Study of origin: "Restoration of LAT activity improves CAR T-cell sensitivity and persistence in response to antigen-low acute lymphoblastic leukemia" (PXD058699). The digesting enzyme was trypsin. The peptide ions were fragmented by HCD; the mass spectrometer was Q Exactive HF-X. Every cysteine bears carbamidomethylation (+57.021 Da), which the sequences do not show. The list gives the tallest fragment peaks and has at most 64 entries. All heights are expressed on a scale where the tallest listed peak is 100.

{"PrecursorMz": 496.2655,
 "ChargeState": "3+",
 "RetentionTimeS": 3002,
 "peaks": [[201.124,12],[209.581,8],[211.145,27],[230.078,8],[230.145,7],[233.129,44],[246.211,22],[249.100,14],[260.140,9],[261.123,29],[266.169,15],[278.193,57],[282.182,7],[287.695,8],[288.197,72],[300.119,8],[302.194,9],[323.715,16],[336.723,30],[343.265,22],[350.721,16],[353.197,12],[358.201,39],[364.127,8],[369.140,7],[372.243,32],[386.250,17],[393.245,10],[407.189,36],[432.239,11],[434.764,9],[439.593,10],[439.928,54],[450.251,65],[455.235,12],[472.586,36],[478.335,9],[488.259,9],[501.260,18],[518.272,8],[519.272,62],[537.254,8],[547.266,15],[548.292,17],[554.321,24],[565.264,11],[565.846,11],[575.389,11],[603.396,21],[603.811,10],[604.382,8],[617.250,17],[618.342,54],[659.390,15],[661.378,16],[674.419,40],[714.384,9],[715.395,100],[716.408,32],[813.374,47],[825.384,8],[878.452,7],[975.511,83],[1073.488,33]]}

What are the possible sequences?
APLK(+4.03)PYPVS(+79.97)PSDK(+4.03) [95%]

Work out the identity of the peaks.
y2 = 266.169 | y3 = 353.197 | y4 = 450.251 | y5 = 617.250 | y7 = 813.374 | y7^2+ = 407.189 | y9 = 1073.488 | y12^3+ = 472.586 | b3 = 282.182 | b6 = 674.419 | b9^2+ = 519.272 | y4-H2O = 432.239 | y5-H3PO4^2+ = 260.140 | y6-H3PO4 = 618.342 | y7-H3PO4 = 715.395 | y7-H3PO4^2+ = 358.201 | y8-H3PO4 = 878.452 | y9-H3PO4 = 975.511 | y9-H3PO4^2+ = 488.259 | y10-H3PO4^2+ = 554.321 | y12-H3PO4^2+ = 659.390 | internal PL = 211.145 | internal PY-CO = 233.129 | internal LK(+4.03) = 246.211 | internal PY = 261.123 | internal PSD = 300.119 | internal PLK(+4.03) = 343.265 | internal PVS(+79.97) = 364.127 | internal K(+4.03)PY = 393.245